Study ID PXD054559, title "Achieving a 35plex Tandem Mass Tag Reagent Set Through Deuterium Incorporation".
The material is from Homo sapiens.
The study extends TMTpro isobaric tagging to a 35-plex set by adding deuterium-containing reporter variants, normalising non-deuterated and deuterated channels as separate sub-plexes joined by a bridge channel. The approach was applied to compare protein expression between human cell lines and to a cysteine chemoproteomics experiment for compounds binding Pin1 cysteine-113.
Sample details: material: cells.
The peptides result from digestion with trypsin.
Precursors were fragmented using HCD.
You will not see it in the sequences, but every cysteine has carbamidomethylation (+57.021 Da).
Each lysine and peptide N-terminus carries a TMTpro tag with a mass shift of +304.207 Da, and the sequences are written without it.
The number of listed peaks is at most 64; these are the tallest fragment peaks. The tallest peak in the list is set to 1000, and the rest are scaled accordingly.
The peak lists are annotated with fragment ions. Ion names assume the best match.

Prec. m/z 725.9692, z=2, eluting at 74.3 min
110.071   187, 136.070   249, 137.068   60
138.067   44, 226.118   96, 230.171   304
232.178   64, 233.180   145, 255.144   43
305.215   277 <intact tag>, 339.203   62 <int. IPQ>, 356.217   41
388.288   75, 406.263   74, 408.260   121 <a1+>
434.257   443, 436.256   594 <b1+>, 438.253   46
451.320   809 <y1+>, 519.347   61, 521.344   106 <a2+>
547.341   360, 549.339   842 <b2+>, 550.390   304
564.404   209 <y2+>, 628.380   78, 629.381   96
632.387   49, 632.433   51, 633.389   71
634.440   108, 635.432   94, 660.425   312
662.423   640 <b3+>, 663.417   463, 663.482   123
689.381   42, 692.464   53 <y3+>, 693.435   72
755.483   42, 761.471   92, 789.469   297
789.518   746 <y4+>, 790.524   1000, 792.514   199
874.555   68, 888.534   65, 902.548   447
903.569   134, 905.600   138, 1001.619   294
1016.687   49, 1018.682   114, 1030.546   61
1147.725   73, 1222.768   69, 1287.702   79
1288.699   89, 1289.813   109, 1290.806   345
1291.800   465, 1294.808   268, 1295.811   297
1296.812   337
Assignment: MLIPQLK 99%
Mods: only the fixed ones
Chemical formula: C55[13C]14H121N11[15N]4O15S
Monoisotopic mass: 1449.9238 Da
Precursor mass error: +0.0 ppm
Matched intensity: 32%
Bonds covered: 6 of 6
From protein: Mediator of RNA polymerase II transcription subunit 29 (MED29, Q9NX70)
Location: 62-68
Species: Homo sapiens
Residues the ladder does not order: none